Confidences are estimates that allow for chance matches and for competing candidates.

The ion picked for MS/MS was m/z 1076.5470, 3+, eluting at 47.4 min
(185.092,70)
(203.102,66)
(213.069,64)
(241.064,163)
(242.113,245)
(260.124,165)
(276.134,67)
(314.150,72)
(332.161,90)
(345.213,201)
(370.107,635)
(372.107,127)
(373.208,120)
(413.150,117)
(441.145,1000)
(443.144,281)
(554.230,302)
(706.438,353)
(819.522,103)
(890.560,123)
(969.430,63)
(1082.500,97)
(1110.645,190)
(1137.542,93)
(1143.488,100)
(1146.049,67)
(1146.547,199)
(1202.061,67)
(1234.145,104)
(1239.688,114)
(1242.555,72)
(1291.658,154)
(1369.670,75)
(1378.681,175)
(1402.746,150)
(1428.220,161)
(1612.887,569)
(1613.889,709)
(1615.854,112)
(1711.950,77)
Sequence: TTGIVM(ox)DS(fo)GDGVTHTVPIYEGYALPHAILR
Est. probability: 20%
Alternatives: TTGIVM(ox)DSGDGVT(fo)HTVPIYEGYALPHAILR [10%]; TTGIVM(ox)DSGDGVTHT(fo)VPIYEGYALPHAILR [10%]; something else [60%]
Positional isomers that this scan does not fully resolve.
Precursor neutral mass: 3226.619 Da
Annotation, assuming the first:
| m/z | ion |
|---|---|
| 706.438 | y6 |
| 819.522 | y7 |
| 890.560 | y8 |
| 1110.645 | y10 |
| 1239.688 | y11 |
| 1402.746 | y12 |
| 1612.887 | y14 |
| 1711.950 | y15 |
| 1378.681 | y25++ |
| 1428.220 | y26++ |
| 203.102 | b2 |
| 260.124 | b3 |
| 373.208 | b4 |
| 345.213 | y6-NH3++ |
| 1369.670 | y25-H2O++ |
| 185.092 | b2-H2O |
| 242.113 | b3-H2O |
| 1613.889 | y14 13C |

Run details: The sample analysed here came from Homo sapiens. Sample details: strain: HEK-293T; material: cells; genotype: Flag empty vector; treatment: anti-Flag immunoprecipitation; time: 48 h after transfection; extract: Flag M2-agarose pull-down, SDS-PAGE. Peptides were generated by digestion with trypsin. Note that the data were acquired on Orbitrap Fusion Lumos with HCD fragmentation.